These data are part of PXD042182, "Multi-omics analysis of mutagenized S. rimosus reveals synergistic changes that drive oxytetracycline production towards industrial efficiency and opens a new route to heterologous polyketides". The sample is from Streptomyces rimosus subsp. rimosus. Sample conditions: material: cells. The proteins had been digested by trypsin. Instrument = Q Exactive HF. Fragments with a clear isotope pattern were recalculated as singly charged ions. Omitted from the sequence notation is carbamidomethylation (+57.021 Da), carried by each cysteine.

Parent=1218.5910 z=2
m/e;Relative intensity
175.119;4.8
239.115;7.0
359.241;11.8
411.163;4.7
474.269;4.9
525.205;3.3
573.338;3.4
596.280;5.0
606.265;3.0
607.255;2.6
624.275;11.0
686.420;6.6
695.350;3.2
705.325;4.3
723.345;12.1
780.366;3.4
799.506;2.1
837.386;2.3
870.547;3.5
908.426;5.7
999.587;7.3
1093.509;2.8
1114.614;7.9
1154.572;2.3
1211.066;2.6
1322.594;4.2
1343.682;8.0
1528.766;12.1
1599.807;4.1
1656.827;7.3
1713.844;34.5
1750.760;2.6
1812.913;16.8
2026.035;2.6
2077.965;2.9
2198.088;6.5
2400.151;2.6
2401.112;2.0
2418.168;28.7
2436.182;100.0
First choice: HTGDNVVGGAGQGGDDEAILVDLAR - secure
Formula: C100H162N32O39
Calculated monoisotopic mass: 2435.1677 Da
Precursor error: -0.1 ppm
Share of listed intensity explained: 87%
Backbone bonds with an ion: 18 of 24
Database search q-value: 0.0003
Protein match: Stress response protein SCP2 (yceC2, A0ABY3Z8M4)
Order taken from the database: H1-T2, G3-D4, G11-Q12, G13-D15, L23-A24
Annotation: p (2436.182), y18 (1713.844), y19 (1812.913), b7 (723.345), y15 (1528.766), y3 (359.241), b6 (624.275), y13 (1343.682), y10 (1114.614), y17 (1656.827), y9 (999.587), b2 (239.115), y6 (686.420), y23 (2198.088), b10 (908.426), a6 (596.280), y4 (474.269), y1 (175.119), b4 (411.163), y16 (1599.807), y8 (870.547), b8 (780.366), y5 (573.338), b5 (525.205), a7 (695.350), b6-H2O (606.265), b22 (2077.965), b12 (1093.509), b19 (1750.760), y21 (2026.035), b6-NH3 (607.255), b9 (837.386), y7 (799.506)